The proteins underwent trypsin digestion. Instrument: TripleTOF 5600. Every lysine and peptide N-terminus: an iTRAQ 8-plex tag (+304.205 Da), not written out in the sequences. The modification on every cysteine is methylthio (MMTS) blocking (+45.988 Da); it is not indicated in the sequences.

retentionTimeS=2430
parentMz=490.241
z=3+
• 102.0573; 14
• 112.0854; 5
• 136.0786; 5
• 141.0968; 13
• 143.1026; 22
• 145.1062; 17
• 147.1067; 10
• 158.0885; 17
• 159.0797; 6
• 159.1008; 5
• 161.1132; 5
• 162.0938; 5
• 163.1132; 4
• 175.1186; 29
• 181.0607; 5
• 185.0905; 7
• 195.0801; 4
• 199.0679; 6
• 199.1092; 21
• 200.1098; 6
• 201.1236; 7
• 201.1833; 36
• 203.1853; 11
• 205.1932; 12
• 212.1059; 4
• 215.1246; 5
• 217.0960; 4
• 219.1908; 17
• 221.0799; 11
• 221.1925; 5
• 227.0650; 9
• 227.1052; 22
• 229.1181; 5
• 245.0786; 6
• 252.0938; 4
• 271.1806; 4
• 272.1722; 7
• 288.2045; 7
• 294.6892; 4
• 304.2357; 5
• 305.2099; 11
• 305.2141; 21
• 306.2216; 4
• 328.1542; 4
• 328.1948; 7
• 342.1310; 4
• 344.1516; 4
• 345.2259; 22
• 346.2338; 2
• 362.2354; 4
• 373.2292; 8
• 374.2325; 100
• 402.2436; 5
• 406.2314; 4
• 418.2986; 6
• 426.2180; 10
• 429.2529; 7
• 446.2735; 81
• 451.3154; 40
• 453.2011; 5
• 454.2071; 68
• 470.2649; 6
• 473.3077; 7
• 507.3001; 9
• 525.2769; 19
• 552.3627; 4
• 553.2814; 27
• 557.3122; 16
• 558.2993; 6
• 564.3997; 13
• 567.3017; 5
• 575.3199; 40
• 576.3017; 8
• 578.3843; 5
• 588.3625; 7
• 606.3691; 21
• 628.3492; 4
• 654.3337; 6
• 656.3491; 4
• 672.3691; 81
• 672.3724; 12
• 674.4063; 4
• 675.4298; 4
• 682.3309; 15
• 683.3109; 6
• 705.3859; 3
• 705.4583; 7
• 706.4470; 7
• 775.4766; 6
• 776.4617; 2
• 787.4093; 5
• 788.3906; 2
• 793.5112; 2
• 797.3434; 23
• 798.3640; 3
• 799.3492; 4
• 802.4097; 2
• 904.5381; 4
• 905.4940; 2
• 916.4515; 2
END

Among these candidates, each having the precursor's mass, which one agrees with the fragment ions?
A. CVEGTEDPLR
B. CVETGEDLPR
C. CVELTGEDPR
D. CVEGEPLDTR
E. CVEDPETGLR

Answer E: CVEDPETGLR. The number of matched b and y ions is 7 for A, 7 for B, 7 for C, 6 for D and 12 for E.

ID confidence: firm, 99%
Fragment ions: 175.1186 = y1 | 215.1246 = y4-17^2 | 271.1806 = y2-17 | 288.2045 = y2 | 305.2141 = tag ion | 328.1542 = internal-PET | 328.1948 = y3-17 | 342.1310 = internal-EDP | 345.2259 = y3 | 426.2180 = a1 | 429.2529 = y4-17 | 446.2735 = y4 | 454.2071 = b1 | 525.2769 = a2 | 553.2814 = b2 | 557.3122 = y5-18 | 558.2993 = y5-17 | 575.3199 = y5 | 654.3337 = a3 | 672.3691 = y6 | 682.3309 = b3 | 787.4093 = y7 | 797.3434 = b4 | 916.4515 = y8